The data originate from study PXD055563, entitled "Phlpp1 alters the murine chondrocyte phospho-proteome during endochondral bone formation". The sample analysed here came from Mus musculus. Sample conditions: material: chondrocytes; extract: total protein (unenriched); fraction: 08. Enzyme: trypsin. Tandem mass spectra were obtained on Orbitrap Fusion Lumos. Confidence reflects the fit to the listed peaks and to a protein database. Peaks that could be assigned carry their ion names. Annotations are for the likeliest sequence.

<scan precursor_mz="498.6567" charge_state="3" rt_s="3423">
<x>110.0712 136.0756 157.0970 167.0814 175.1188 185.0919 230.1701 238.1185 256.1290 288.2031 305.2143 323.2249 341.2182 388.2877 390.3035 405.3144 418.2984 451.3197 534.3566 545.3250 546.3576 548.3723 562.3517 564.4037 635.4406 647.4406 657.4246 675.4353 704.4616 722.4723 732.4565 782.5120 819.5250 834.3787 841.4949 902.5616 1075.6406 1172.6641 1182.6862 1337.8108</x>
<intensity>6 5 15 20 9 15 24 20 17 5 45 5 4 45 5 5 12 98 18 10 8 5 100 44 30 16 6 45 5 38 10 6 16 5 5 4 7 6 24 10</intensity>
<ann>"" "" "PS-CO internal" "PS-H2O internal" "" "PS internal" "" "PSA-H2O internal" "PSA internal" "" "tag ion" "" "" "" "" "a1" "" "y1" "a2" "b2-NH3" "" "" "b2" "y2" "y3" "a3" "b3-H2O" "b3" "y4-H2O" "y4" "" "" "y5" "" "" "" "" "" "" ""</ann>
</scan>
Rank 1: (tmtpro)-KELPSALK(tmtpro)
ID confidence: 55%
Alternative assignments: K(tmtpro)ELPSALK(tmtpro), probability 40%
The site of the modification is ambiguous.
From protein: Annexin A2 (Anxa2, P07356)
Precursor neutral mass: 1492.948 Da